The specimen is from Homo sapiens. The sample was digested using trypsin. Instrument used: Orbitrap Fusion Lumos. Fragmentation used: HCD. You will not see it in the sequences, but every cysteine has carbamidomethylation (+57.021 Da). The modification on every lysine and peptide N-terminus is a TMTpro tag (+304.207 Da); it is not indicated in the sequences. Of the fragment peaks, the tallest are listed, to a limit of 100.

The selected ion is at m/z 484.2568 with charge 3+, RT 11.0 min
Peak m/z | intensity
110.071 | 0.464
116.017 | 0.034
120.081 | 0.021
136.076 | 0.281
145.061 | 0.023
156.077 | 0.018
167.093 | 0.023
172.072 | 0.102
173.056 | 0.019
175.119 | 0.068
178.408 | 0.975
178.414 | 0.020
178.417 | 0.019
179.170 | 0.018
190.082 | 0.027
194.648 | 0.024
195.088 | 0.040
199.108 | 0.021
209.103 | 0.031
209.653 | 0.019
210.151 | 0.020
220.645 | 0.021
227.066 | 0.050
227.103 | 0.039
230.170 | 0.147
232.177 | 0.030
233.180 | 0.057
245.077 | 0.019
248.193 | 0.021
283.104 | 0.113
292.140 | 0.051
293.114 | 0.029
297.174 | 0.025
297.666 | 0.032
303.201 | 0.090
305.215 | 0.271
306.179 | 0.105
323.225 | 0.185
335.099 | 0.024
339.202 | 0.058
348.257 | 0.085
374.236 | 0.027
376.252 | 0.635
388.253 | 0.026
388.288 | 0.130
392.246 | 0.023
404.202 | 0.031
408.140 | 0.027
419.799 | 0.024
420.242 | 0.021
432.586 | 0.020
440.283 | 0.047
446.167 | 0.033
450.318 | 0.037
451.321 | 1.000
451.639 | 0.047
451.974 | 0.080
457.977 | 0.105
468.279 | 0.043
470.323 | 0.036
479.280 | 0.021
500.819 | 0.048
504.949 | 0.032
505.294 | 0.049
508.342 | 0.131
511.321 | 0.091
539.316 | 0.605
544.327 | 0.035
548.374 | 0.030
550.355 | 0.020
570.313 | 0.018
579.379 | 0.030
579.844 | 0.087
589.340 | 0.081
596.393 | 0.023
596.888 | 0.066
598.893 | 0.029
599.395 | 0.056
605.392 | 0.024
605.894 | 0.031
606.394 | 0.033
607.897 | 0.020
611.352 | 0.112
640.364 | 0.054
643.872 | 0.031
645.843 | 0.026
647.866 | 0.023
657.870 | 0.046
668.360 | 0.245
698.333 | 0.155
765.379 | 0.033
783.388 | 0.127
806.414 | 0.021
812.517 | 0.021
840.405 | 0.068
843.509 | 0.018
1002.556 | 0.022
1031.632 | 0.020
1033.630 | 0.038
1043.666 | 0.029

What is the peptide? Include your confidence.
* AYEDGCK	95%

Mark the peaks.
- 451.321: y1+
- 376.252: b1+
- 539.316: b2+
- 136.076: Imm-Y
- 305.215: whole tag
- 668.360: b3+
- 783.388: b4+
- 611.352: y2+
- 306.179: y2++
- 511.321: a2+
- 348.257: a1+
- 840.405: b5+
- 640.364: a3+
- 765.379: b4-H2O+
- 297.666: y2-NH3++
- 408.140: internal YED

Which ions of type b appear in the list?
b1, b2, b3, b4 and b5.